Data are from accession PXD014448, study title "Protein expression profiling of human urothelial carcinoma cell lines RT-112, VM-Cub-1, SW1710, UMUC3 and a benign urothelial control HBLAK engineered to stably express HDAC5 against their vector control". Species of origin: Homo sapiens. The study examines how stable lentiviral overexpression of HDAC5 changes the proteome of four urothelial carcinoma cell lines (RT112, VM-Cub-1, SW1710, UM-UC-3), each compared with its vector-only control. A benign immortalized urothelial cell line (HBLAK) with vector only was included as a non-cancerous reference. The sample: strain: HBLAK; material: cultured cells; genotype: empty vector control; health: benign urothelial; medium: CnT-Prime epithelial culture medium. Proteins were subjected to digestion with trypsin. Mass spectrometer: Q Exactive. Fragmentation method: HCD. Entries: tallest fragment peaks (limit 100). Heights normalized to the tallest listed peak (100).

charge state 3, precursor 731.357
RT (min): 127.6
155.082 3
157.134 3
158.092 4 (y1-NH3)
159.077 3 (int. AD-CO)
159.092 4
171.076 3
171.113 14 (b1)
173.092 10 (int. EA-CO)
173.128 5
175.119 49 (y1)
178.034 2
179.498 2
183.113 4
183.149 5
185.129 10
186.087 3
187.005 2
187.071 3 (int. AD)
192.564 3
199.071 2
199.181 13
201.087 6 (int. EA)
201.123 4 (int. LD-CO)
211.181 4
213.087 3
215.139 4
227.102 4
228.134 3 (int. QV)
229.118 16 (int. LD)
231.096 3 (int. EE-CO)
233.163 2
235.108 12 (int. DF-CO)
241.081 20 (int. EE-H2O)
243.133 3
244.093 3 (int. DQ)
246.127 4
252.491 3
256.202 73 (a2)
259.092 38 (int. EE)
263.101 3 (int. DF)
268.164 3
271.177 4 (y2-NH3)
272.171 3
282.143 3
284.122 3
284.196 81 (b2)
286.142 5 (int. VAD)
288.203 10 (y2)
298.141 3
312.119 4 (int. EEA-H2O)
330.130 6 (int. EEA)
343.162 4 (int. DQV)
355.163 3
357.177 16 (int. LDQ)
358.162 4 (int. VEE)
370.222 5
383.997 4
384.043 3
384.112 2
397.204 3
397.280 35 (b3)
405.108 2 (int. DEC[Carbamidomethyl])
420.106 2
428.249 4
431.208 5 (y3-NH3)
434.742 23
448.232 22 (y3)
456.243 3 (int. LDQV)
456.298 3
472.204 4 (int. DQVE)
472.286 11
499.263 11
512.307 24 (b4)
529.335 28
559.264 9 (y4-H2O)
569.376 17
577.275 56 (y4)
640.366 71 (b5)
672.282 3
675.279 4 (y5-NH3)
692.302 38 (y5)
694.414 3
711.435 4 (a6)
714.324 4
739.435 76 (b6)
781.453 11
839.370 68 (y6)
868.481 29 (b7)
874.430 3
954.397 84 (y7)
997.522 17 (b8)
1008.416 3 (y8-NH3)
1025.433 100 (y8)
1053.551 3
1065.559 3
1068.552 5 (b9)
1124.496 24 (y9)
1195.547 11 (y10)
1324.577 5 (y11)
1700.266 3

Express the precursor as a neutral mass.
The value is 2191.049 Da, the product of (m/z − 1.00728) and 3.

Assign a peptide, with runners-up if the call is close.
* [Carbamidomethyl]-ILLDQVEEAVADFDEC[Carbamidomethyl]IR - 90%

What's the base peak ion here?
Ion y8 is the peak at m/z 1025.433: the last 8 residues (ADFDECIR), charge 1+.

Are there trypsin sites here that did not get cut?
None present.

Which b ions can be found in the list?
b1, b2, b3, b4, b5, b6, b7, b8 and b9.

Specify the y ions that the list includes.
y1, y2, y3, y4, y5, y6, y7, y8, y9, y10 and y11.